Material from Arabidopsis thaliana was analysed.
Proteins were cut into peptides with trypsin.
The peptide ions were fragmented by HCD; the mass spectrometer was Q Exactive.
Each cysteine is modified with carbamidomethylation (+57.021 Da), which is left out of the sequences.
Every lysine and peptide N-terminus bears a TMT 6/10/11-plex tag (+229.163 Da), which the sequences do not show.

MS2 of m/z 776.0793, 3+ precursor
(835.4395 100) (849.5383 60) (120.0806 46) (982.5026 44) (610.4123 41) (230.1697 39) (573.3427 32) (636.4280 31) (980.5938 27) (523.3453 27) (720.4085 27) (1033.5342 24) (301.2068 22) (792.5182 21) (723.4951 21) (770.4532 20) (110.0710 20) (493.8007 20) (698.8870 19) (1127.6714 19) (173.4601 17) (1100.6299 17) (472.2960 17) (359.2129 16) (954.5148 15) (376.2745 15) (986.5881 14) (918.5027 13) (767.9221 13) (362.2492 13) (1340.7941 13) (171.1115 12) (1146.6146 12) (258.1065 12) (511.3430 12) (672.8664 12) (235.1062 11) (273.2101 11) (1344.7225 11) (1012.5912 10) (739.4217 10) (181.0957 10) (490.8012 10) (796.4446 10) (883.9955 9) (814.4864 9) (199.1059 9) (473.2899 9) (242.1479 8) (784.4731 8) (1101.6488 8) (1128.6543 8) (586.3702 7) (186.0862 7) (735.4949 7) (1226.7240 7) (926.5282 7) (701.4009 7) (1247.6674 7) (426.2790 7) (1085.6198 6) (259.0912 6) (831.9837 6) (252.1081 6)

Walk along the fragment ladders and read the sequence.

A neutral mass of 2325.216 Da follows from the precursor at m/z 776.0793 with charge 3+.

Start at 19.018 (water plus a proton) and follow the y series from the C-terminus:
y? 918.5027: +899.4849 = an unread stretch
y? 1033.5342: +115.0315 = D
y? 1146.6146: +113.0804 = L/I
y? 1247.6674: +101.0528 = T
y? 1344.7225: +97.0551 = P
Mass difference, last y ion to MH+: 981.50 = an unread stretch

b ladder as read from the N-terminus, with a proton (1.007) as the base:
b1 359.2129: +358.2056 = E with the terminal +229.16
b2 472.2960: +113.0831 = L/I
b3 573.3427: +101.0467 = T
b4 720.4085: +147.0658 = F
b5 835.4395: +115.0310 = tentatively D
b6 982.5026: +147.0631 = F

From these steps alone: ELTF[115.0310]FPTLD[899.4849]. L stands for leucine or isoleucine, which have the same mass.

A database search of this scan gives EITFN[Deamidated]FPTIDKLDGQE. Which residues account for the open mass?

115.0310 Da is N[Deamidated], whose residues add up to 115.027.
899.4849 Da is K[TMT6plex]LDGQE, whose residues add up to 899.492.
The peptide's calculated mass is 2325.215 Da.

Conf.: confident
Fragment ions:
* 918.5027 = y6
* 1033.5342 = y7
* 1146.6146 = y8
* 1247.6674 = y9
* 1344.7225 = y10
* 672.8664 = y10^2
* 359.2129 = b1
* 472.2960 = b2
* 573.3427 = b3
* 720.4085 = b4
* 835.4395 = b5
* 982.5026 = b6
* 258.1065 = y2-18
* 259.0912 = y2-17
* 954.5148 = a6
* 701.4009 = internal DKLD
* 784.4731 = internal PTIDK
* 120.0806 = imm(F)
* 230.1697 = tag ion